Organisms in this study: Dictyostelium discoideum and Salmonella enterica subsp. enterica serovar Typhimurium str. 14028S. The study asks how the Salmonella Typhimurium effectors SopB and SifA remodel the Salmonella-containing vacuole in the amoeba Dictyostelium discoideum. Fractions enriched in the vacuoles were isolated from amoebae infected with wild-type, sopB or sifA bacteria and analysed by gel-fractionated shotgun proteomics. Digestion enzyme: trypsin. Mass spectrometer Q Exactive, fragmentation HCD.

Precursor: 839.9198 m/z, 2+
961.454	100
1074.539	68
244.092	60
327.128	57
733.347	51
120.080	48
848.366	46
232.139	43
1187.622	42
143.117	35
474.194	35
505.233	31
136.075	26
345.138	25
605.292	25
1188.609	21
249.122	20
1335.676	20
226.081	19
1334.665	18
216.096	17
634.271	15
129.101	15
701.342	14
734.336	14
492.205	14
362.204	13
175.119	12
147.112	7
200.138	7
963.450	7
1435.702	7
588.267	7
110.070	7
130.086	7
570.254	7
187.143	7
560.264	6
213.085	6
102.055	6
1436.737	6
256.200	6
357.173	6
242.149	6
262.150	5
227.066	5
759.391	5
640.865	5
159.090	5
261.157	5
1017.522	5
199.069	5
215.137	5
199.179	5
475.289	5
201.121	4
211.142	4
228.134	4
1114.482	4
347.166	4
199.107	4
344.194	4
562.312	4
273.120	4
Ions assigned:
175.119,y1
232.139,y2
347.166,y3
505.233,y5
634.271,y6
733.347,y7
848.366,y8
961.454,y9
1074.539,y10
1187.622,y11
244.092,b2
345.138,b3
492.205,b4
605.292,b5
226.081,b2-H2O
227.066,b2-NH3
327.128,b3-H2O
474.194,b4-H2O
588.267,b5-NH3
701.342,b6-NH3
216.096,a2
249.122,internal-TF
261.157,internal-FL
344.194,internal-TFL-H2O
362.204,internal-TFL
475.289,internal-TFLI
102.055,immonium E
120.080,immonium F
Putative IDs:
  NETFLILDVEGTDGR - 99%
PTMs: none
Precursor error: +2.4 ppm
Bond coverage: 12 of 14
Source protein: Protein SEY1 homolog (DDB_0206311, Q54W90)
Neutral mass: 1677.825 Da